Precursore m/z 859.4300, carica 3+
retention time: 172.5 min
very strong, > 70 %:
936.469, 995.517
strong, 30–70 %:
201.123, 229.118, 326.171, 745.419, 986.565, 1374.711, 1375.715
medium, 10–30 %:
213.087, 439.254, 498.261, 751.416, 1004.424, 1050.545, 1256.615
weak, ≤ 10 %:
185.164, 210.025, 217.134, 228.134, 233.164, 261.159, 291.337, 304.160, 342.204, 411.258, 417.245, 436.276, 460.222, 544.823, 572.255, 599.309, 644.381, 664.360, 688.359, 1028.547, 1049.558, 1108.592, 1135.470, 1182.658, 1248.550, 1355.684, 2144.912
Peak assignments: {"304.160": "y(2)", "417.245": "y(3)", "644.381": "y(5)", "745.419": "y(6)", "986.565": "y(8)", "1004.424": "b(9)", "1135.470": "b(10)", "1182.658": "y(10)-NH3", "1248.550": "b(11)"}
Call: GMSDKDLEQMLENVQLTNILER
Probability correct: 90%
Calculated monoisotopic mass: 2575.2622 Da
Share of listed intensity explained: 19%
Cleavages seen: 8 of 21
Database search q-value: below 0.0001
Protein: ABC transporter domain-containing protein (pmp-1, Q18597)
Residues: 542-563
Apparently also in the isolation window: IKAWIDTNDAGAVLIPFSGAFELK, 3+, precursor 859.46. Ions: y(6) 664.360, y(9) 995.517, b(12) 1256.615, b(13) 1355.684

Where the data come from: The sample is from Caenorhabditis elegans. Sample details: material: whole worms; extract: tryptic digest of worm lysate. Proteins were digested with trypsin. Instrument for these spectra: Q Exactive.